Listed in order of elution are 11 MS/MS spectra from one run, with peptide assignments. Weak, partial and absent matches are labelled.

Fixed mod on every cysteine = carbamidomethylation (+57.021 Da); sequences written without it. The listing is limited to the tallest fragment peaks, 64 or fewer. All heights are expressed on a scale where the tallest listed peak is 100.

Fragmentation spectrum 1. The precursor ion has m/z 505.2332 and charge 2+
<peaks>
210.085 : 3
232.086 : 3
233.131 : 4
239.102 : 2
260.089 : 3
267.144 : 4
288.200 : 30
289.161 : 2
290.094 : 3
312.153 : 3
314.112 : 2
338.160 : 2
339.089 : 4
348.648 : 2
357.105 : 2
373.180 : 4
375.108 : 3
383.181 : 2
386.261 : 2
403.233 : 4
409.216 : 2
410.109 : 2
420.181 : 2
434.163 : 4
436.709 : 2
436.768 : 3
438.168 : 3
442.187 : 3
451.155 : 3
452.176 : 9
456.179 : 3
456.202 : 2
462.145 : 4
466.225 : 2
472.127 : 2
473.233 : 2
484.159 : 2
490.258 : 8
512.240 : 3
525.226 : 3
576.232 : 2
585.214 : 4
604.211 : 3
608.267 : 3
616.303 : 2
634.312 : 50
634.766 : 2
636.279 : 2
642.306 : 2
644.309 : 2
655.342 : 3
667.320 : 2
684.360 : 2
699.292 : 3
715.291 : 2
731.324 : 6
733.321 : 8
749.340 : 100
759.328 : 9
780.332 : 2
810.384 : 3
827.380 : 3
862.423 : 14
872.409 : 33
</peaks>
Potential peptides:
1. M(ox)IDGSSDIR [almost certain, 99%]
Modifications: oxidation on M1
Molecular formula: C39H68N12O17S
Monoisotopic mass: 1008.4546 Da
Neutral mass: 1008.452 Da
Marked peaks: 233.131 a2; 288.200 y2; 312.153 b3-CH4SO; 403.233 y3; 473.233 y4-NH3; 490.258 y4; 616.303 y6-H2O; 634.312 y6; 731.324 y7-H2O; 749.340 y7; 862.423 y8

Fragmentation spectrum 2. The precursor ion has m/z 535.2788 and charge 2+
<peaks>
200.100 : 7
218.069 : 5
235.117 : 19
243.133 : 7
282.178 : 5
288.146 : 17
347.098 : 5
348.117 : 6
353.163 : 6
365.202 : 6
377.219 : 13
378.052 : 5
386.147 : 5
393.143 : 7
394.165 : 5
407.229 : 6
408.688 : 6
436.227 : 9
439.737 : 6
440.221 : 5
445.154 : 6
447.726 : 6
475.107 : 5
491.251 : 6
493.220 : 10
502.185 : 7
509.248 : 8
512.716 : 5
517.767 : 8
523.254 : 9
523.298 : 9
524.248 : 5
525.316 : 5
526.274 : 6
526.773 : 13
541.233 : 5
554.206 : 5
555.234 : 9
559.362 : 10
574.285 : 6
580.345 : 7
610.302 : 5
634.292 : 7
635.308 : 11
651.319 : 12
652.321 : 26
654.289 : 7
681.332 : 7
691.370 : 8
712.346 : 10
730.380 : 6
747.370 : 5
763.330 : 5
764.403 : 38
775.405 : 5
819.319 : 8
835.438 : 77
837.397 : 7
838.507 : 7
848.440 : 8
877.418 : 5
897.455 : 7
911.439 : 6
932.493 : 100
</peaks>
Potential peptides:
1. HPALQSNFR [almost certain, 98%]
Modifications: none
Molecular formula: C47H72N16O13
Monoisotopic mass: 1068.5465 Da
Neutral mass: 1068.543 Da
Marked peaks: 235.117 b2; 282.178 PAL internal; 288.146 b3-H2O; 436.227 y3; 523.254 y4; 526.274 p-H2O++; 526.773 p-NH3++; 634.292 y5-NH3; 651.319 y5; 747.370 y6-NH3; 764.403 y6; 835.438 y7; 877.418 b8-H2O; 932.493 y8

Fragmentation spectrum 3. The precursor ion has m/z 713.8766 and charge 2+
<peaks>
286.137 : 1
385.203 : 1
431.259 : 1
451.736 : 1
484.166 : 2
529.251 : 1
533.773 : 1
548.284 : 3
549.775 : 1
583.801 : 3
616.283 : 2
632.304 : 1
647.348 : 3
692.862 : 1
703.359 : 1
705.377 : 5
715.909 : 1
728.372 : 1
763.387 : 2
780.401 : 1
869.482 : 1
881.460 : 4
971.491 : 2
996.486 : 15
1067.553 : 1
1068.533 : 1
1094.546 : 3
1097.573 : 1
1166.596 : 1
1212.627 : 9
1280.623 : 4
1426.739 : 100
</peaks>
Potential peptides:
1. VDYLRPHDVANK [almost certain, 99%]
Modifications: none
Molecular formula: C63H99N19O19
Monoisotopic mass: 1425.7365 Da
Neutral mass: 1425.739 Da
Marked peaks: 286.137 DVA internal; 431.259 y4; 548.284 b9++; 583.801 b10++; 632.304 b11-NH3++; 647.348 b5; 780.401 y7; 881.460 b7; 996.486 b8; 1166.596 b10; 1212.627 y10; 1280.623 b11; 1426.739 p

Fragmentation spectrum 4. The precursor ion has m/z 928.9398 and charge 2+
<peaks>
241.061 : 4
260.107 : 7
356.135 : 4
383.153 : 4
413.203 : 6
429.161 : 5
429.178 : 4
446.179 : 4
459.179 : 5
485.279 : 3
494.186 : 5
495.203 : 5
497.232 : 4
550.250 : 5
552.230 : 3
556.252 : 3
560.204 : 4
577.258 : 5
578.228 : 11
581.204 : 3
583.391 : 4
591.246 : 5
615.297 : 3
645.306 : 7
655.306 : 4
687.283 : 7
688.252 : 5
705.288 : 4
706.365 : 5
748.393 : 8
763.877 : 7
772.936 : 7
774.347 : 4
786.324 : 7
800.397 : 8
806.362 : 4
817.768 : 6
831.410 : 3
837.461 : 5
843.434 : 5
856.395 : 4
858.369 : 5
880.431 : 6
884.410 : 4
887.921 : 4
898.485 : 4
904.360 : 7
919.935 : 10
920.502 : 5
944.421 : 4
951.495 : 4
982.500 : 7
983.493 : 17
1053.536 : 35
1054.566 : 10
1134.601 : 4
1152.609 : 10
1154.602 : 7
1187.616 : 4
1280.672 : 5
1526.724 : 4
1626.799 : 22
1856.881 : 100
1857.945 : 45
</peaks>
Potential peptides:
1. TETNMQVASFTYSHIK [highly likely, 90%]
Modifications: none
Molecular formula: C81H125N21O27S
Monoisotopic mass: 1855.8774 Da
Neutral mass: 1855.865 Da
Marked peaks: 429.161 b4-NH3; 560.204 b5-NH3; 687.283 b6-H2O; 705.288 b6; 706.365 y12++; 748.393 y6; 858.369 b8-NH3; 919.935 p-H2O++; 944.421 b9-H2O; 982.500 y8; 1053.536 y9; 1134.601 y10-H2O; 1152.609 y10; 1280.672 y11; 1626.799 y14; 1856.881 p

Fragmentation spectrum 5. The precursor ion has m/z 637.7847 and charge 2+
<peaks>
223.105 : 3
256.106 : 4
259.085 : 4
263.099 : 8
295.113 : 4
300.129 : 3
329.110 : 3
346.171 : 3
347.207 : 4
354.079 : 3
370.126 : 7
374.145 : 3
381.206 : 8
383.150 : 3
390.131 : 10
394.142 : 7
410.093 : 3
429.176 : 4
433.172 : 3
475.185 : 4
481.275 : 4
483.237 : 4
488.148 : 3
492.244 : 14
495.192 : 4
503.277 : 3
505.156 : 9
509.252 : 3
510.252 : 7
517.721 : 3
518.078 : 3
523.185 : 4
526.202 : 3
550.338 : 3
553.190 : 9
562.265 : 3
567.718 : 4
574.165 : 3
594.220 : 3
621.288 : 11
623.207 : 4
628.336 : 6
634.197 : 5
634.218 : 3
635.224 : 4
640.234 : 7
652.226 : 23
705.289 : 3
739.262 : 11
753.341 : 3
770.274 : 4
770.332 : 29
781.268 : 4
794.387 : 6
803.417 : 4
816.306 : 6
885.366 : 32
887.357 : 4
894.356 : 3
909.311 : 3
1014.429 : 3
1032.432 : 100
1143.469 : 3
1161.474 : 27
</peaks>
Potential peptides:
1. IEFDMEEYAK [almost certain, 98%]
Modifications: none
Molecular formula: C57H83N11O20S
Monoisotopic mass: 1273.5537 Da
Neutral mass: 1273.555 Da
Marked peaks: 381.206 y3; 390.131 MEE internal; 394.142 FDM internal; 492.244 y4-H2O; 505.156 DMEE internal; 510.252 y4; 523.185 EFDM internal; 621.288 y5-H2O; 770.332 y6; 885.366 y7; 894.356 b7; 1014.429 y8-H2O; 1032.432 y8; 1143.469 y9-H2O; 1161.474 y9

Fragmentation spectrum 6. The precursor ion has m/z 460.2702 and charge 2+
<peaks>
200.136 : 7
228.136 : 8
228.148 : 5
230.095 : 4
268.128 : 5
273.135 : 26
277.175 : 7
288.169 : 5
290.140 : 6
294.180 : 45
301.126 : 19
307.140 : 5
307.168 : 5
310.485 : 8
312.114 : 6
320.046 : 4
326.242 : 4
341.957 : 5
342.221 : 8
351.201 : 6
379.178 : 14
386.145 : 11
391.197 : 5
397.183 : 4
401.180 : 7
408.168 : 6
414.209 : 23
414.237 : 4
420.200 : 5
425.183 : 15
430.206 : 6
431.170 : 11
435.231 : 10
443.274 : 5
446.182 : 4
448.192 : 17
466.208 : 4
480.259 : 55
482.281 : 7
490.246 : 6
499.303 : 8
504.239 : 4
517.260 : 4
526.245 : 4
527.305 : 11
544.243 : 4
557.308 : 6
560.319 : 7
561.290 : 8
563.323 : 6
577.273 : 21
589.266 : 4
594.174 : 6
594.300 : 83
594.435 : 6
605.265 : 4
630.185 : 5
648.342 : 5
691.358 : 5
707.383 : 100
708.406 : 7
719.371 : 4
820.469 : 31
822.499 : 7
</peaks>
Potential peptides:
1. VIINWFK [highly likely, 85%]
2. something else [less likely, 15%]
Modifications: none
Molecular formula: C47H70N10O9
Monoisotopic mass: 918.5327 Da
Neutral mass: 918.526 Da
Marked peaks: 273.135 NW-CO internal; 294.180 y2; 301.126 NW internal; 326.242 b3; 414.209 INW internal; 480.259 y3; 577.273 y4-NH3; 594.300 y4; 707.383 y5; 820.469 y6

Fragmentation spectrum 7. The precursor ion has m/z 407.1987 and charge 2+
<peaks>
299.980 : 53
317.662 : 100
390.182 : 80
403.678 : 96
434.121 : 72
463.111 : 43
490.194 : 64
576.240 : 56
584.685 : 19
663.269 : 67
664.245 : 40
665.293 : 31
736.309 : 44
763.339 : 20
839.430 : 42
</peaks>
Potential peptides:
1. FAGNNYK [less likely, 30%]
2. something else [more likely than not, 70%]
Neutral mass: 812.383 Da
Marked peaks: 390.182 b4

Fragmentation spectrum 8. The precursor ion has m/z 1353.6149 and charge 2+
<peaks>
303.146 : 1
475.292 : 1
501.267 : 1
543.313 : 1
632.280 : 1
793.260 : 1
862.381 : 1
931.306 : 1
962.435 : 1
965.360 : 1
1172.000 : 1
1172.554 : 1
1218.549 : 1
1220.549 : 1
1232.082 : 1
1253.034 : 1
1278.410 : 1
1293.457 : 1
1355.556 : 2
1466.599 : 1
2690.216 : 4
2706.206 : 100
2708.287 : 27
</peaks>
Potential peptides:
1. GICGIETMVEQPQGVGDDTALNDMR [about even, 60%]
2. something else [about even, 40%]
Neutral mass: 2705.215 Da
Marked peaks: 303.146 a3; 632.280 y12++; 862.381 b8; 1218.549 b11; 2706.206 p

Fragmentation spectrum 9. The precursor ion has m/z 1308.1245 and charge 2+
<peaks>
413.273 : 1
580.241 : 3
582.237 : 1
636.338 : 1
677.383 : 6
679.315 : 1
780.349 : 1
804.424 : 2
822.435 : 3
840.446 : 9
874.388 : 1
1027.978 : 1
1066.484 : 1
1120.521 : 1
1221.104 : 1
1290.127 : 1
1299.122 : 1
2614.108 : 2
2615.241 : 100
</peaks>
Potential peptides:
1. YTLSVLYPDEAGQLDVATVSCDAK [about even, 60%]
2. something else [about even, 40%]
Neutral mass: 2614.234 Da
Marked peaks: 580.241 y5; 677.383 b6; 679.315 y6; 780.349 y7; 822.435 b7-H2O; 840.446 b7; 1299.122 p-H2O++; 2615.241 p

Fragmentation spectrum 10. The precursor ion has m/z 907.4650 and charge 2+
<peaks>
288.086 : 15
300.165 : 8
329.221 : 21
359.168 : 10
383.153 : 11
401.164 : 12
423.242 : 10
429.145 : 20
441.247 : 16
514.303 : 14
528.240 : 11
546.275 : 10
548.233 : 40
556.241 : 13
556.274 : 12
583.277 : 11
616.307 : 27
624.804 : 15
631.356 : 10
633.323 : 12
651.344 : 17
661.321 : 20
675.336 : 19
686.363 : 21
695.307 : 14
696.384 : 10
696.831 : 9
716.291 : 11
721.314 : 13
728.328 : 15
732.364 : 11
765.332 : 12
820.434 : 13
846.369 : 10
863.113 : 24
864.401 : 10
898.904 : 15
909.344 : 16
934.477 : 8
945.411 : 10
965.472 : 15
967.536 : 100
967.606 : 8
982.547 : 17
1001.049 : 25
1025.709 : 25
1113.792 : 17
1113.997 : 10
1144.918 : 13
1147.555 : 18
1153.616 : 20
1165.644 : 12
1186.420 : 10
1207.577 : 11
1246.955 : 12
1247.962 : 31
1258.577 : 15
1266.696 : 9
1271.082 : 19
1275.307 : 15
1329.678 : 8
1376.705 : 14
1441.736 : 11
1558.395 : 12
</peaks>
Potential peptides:
1. DGDIFLWPAIWQQPK [highly likely, 90%]
Modifications: none
Molecular formula: C88H124N20O22
Monoisotopic mass: 1812.9199 Da
Neutral mass: 1812.915 Da
Marked peaks: 288.086 b3; 383.153 b4-H2O; 401.164 b4; 548.233 b5; 633.323 a6; 661.321 b6; 686.363 y5; 967.536 y8; 1153.616 y9; 1266.696 y10

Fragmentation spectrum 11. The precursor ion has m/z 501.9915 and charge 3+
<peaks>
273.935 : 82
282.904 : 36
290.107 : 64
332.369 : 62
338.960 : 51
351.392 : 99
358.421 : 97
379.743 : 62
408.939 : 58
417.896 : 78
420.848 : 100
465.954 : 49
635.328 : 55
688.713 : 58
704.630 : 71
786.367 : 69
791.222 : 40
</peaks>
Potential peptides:
1. LIHLRLKLQELK [about even, 50%]
2. something else [about even, 50%]
Neutral mass: 1502.953 Da
Marked peaks: 379.743 y6++

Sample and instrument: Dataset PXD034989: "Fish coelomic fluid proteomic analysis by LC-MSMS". Digestion enzyme: trypsin. The experiment used timsTOF Pro as its mass spectrometer.